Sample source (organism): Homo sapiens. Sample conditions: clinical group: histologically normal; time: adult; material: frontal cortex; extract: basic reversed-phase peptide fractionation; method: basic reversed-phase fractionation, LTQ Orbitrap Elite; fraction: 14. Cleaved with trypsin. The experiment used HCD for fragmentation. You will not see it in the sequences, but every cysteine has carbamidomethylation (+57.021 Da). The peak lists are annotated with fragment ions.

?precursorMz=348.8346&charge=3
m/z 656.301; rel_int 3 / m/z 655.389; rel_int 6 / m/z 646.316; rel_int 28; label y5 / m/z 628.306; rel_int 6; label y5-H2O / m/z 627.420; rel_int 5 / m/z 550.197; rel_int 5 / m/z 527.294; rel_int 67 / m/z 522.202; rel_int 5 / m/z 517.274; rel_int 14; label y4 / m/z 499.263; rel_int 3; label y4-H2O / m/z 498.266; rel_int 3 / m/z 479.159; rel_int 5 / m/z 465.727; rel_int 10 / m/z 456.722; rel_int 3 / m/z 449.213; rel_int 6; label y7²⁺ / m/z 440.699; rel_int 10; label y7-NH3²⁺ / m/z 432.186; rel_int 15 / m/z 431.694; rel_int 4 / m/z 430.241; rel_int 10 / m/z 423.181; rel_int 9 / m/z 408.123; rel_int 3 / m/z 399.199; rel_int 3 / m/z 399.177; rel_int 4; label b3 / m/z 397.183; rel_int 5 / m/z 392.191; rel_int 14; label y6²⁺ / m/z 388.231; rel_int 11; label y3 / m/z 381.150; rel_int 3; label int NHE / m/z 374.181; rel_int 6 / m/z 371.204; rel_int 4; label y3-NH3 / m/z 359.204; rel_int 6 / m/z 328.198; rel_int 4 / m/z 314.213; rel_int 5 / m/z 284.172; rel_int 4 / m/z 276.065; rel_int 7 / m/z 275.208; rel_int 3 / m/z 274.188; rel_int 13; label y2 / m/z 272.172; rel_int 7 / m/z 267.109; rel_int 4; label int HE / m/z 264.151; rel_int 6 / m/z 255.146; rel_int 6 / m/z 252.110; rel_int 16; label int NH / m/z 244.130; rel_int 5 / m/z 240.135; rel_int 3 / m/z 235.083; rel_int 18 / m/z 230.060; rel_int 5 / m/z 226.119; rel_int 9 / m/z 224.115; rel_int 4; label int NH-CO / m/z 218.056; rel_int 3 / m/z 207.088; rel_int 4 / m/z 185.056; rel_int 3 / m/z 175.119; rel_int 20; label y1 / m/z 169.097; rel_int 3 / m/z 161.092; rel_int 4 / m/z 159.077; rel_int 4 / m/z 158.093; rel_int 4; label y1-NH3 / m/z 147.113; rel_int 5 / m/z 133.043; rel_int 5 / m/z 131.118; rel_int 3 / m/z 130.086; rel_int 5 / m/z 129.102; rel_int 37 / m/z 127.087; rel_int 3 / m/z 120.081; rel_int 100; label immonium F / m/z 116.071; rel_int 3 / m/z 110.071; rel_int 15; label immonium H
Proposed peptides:
1) FNHEENVR | 0.99
Mods: none
Explained intensity: 45%
Protein: Sprouty-related, EVH1 domain-containing protein 1 (SPRED1, Q7Z699)
Location: 342-349
Observed mass: 1043.482 Da
Probably mixed in: LCDKPASPR (3+, m/z 348.52): y2 272.172, y3 359.204, y4 430.241, y5 527.294, y6 655.389